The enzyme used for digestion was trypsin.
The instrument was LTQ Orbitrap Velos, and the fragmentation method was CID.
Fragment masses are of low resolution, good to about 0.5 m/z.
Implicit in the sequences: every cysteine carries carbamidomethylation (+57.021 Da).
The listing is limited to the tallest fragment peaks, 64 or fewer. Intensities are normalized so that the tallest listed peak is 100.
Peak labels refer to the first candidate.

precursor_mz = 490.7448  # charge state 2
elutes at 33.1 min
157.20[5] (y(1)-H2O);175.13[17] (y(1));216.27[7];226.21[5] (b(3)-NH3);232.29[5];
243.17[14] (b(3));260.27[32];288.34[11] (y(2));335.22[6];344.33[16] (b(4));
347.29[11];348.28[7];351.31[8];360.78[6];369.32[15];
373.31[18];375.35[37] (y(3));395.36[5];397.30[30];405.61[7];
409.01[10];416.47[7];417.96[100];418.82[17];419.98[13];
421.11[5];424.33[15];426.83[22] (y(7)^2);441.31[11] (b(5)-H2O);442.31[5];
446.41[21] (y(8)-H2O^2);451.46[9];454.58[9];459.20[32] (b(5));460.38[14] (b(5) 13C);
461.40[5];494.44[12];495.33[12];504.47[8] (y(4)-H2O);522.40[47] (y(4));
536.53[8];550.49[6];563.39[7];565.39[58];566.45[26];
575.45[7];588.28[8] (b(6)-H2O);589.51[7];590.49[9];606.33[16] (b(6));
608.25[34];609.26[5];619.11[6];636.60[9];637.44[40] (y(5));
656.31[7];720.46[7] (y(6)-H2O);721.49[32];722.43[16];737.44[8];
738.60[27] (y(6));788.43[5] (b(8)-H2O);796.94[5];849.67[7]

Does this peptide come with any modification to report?
None to report.

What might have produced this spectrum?
- AGNTDFSIR (confidence 0.99)

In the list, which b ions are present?
b3, b4, b5 and b6.

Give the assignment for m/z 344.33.
Peak m/z 344.33 -> b(4): the first 4 residues (AGNT), charge 1+.